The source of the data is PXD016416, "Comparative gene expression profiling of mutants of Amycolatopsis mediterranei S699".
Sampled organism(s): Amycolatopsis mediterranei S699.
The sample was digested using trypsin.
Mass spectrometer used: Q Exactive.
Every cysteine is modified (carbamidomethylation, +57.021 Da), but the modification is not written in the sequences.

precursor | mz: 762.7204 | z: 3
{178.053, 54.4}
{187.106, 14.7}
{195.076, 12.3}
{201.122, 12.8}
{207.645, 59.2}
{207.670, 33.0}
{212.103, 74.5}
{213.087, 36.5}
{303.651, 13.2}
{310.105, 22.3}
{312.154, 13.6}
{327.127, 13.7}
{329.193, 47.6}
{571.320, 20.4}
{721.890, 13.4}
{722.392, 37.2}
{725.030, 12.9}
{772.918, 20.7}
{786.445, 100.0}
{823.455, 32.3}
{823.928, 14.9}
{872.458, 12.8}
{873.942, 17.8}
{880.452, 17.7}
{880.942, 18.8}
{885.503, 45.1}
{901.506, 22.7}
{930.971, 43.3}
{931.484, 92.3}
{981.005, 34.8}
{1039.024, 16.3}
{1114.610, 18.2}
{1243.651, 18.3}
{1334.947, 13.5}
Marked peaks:
329.193  y3
571.320  y5
786.445  y7
885.503  y8
721.890  y13(2+)
880.452  y16(2+)
930.971  y17(2+)
212.103  b2
327.127  b3
195.076  b2-17
310.105  b3-17
312.154  int. PDV
Candidate peptides: {"NPDVTDTTSLEDLVSKLEGPR": "90%"}
Formula: C96H160N26O38
Precursor error: +0.3 ppm
Intensity explained: 41%
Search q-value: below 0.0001
From protein: 6-phosphogluconate dehydrogenase-like protein (RAM_00015, A0A9R0NQ06)
Taxon: Amycolatopsis mediterranei
Residues the ladder does not order: N1-P2, D6-T8, S9-L13, S15-K16, L17-E18, G19-R21